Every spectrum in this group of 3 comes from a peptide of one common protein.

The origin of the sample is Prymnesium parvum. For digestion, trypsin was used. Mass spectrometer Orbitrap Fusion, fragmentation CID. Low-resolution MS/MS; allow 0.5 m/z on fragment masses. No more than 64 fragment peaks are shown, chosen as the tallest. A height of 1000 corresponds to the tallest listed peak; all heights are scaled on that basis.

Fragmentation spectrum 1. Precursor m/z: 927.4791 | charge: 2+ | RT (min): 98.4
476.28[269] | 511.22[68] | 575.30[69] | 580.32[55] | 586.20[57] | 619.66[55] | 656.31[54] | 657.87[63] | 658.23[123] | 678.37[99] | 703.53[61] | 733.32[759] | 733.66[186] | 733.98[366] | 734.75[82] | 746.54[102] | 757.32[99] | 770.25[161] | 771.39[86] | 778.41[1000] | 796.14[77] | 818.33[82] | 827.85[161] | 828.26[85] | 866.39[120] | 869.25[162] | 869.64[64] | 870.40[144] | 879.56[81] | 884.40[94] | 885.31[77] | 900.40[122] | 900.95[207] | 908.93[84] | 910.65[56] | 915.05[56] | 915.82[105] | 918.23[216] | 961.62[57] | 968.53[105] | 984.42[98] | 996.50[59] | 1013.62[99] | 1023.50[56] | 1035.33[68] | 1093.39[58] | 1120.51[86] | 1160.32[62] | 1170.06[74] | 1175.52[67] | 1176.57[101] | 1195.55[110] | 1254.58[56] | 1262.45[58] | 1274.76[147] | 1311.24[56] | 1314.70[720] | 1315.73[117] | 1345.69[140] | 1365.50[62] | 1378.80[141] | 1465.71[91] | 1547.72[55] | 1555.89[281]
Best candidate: AQVPLANM(ox)FQYVSTLR
Confidence in the match: 0.99
Peak labels: y4 476.28, y5 575.30, b6 580.32, y13++ 778.41, y14++ 828.26, y7 866.39, y8-NH3 996.50, y8 1013.62, y10 1274.76, y11 1345.69, b12 1378.80, b13 1465.71, y13 1555.89

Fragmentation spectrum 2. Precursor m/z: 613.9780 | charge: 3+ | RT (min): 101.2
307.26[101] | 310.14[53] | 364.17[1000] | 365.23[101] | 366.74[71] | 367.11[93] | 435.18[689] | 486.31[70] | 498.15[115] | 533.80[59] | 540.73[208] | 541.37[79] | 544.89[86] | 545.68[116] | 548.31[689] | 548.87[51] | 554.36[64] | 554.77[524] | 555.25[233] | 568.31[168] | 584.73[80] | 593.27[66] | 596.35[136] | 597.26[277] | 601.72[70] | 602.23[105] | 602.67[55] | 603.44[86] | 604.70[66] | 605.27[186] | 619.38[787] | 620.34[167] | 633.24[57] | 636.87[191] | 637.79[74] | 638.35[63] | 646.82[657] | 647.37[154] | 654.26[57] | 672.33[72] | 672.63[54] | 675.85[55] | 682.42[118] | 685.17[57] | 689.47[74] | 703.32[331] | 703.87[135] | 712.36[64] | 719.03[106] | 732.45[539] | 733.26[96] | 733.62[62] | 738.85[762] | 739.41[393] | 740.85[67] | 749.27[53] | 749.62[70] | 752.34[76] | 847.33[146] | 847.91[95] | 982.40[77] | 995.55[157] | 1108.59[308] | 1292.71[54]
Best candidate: TDIDHAVAGDIIAIAGC(cam)K
Confidence in the match: 0.99
Peak labels: y2 307.26, y6++ 310.14, y3 364.17, y3 13C 365.23, y7++ 366.74, y4 435.18, b10++ 498.15, y11++ 544.89, y5 548.31, b11++ 554.77, y6 619.38, y6 13C 620.34, b13++ 646.82, y14-H2O++ 689.47, b14++ 703.32, y7 732.45, y7 13C 733.26, b15++ 738.85, b7 752.34, b17++ 847.33, b10 995.55, b11 1108.59, b13 1292.71

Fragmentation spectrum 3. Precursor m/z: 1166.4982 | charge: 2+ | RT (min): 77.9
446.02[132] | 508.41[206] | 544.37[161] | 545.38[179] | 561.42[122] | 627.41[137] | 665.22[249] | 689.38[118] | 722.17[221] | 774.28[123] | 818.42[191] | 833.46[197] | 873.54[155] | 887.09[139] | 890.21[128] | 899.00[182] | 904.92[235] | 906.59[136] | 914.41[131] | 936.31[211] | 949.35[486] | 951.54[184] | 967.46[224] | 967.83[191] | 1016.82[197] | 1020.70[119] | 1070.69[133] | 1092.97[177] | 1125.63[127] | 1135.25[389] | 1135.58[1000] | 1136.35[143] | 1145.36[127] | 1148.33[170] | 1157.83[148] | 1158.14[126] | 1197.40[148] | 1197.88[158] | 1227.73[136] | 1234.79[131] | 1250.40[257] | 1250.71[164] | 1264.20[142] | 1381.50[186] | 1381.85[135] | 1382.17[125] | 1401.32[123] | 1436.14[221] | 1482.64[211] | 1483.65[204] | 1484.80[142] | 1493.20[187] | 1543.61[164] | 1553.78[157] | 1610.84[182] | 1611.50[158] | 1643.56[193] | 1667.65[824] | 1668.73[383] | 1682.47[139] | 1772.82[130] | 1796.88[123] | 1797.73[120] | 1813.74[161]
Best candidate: IGEVHEGGATMDWMEQEQER
Confidence in the match: 0.99
Peak labels: y4 561.42, b6 665.22, y5 689.38, b7 722.17, y6 818.42, y15++ 899.00, y7 949.35, b10 951.54, y16++ 967.46, y17++ 1016.82, y8 1135.58, b12 1197.40, y9 1250.40, y10 1381.50, y11 1482.64, y11 13C 1483.65, y12 1553.78, y13 1610.84, b15 1643.56, y14 1667.65, y14 13C 1668.73, y15 1796.88, y15 13C 1797.73

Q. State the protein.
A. Elongation factor G, mitochondrial (AB1Y20_018952, A0AB34JSS2).

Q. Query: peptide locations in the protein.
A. IGEVHEGGATMDWMEQEQER (77-96), TDIDHAVAGDIIAIAGCK (401-418), AQVPLANMFQYVSTLR (685-700).

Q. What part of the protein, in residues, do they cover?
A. 54 of 739 amino acid residues (7%).